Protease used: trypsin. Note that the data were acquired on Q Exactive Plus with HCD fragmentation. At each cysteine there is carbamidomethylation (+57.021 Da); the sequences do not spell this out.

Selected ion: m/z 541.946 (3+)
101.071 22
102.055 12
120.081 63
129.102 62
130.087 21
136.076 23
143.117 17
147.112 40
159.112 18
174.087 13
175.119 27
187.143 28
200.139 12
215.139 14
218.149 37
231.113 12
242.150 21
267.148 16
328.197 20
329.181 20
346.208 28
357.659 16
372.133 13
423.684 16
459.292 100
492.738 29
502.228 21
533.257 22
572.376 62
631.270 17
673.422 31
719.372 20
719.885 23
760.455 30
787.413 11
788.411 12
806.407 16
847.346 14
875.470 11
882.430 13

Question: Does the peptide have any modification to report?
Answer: Modifications to report: none.

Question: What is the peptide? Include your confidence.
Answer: QFKDETDSTILQAK
Reliability: secure

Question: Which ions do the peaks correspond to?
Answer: 459.292 y4, 120.081 immonium F, 572.376 y5, 129.102 y1-H2O, 147.112 y1, 218.149 y2, 673.422 y6, 760.455 y7, 187.143 int TI-CO, 346.208 y3, 101.071 a1, 130.087 y1-NH3, 242.150 int LQ, 502.228 b4-NH3, 328.197 y3-H2O, 329.181 y3-NH3, 631.270 b5-NH3, 423.684 b7-H2O++, 215.139 int TI, 847.346 b7-NH3, 200.139 y2-H2O, 102.055 immonium E